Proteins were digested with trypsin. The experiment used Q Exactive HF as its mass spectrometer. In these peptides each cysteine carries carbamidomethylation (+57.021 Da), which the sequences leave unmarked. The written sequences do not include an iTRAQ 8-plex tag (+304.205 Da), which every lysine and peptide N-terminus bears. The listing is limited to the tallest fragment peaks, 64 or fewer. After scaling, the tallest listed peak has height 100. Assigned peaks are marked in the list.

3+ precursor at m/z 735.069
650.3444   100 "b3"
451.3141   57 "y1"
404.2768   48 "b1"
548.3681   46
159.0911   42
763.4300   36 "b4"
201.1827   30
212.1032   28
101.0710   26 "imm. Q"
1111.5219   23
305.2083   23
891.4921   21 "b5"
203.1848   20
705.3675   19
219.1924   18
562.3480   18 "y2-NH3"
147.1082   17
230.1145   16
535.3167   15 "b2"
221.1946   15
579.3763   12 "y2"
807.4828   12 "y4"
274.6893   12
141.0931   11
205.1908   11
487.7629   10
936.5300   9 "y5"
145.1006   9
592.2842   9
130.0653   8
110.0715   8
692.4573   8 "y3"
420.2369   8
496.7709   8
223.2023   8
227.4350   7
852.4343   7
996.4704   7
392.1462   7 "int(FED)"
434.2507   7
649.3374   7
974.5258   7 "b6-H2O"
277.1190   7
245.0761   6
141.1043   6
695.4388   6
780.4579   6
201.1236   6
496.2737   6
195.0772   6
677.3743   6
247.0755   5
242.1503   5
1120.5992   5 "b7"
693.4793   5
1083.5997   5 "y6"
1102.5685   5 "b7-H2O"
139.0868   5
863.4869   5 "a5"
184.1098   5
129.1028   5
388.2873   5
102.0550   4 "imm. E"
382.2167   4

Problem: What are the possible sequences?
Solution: {"VMDLQTQFEDLQK": "99%"}

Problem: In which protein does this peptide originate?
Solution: Golgin A4 (GOLGA4, A0A452EUH7), residues 2128 to 2140 (other genes whose proteins hold it: 1).